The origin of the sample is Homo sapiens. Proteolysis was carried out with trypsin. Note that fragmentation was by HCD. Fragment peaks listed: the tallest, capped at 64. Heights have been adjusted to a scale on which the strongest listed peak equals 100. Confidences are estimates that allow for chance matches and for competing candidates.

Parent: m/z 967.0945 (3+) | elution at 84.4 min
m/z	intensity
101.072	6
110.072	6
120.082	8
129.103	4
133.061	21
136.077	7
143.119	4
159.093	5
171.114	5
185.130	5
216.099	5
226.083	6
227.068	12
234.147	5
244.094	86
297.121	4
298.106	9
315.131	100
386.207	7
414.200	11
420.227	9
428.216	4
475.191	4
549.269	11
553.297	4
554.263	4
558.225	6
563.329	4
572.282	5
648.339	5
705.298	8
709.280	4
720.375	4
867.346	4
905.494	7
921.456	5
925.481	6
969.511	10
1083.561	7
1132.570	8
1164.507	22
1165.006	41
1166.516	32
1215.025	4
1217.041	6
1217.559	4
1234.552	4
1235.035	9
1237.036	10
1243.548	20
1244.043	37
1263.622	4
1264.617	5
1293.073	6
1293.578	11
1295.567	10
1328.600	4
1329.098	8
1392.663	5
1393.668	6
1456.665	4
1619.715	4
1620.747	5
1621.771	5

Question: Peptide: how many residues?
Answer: Length: 24 residues.

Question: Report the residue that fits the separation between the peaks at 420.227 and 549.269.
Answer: The gap comes to 129.042. The residue that fits is glutamate (E), residue mass 129.043.

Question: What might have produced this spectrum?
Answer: DQAVGTPENC[+57.0215]AHYFC[+57.0215]LDC[+57.0215]IVEWSK
Est. probability: 99%

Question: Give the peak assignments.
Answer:
mz,ion
234.147,y2+
420.227,y3+
549.269,y4+
648.339,y5+
921.456,y7+
1456.665,y11+
1619.715,y12+
1164.507,y18++
1215.025,y19++
1243.548,y20++
1293.073,y21++
1328.600,y22++
244.094,b2+
315.131,b3+
414.200,b4+
129.103,y1-H2O+
1235.035,y20-NH3++
226.083,b2-H2O+
227.068,b2-NH3+
297.121,b3-H2O+
298.106,b3-NH3+
554.263,b6-H2O+
867.346,b15-NH3++
216.099,a2+
386.207,a4+
143.119,int AV-CO
171.114,int AV
709.280,int PENC[+57.0215]AH
101.072,Imm-Q
110.072,Imm-H
120.082,Imm-F
136.077,Imm-Y
159.093,Imm-W
1165.006,y18++ isotope
1244.043,y20++ isotope
1293.578,y21++ isotope
1329.098,y22++ isotope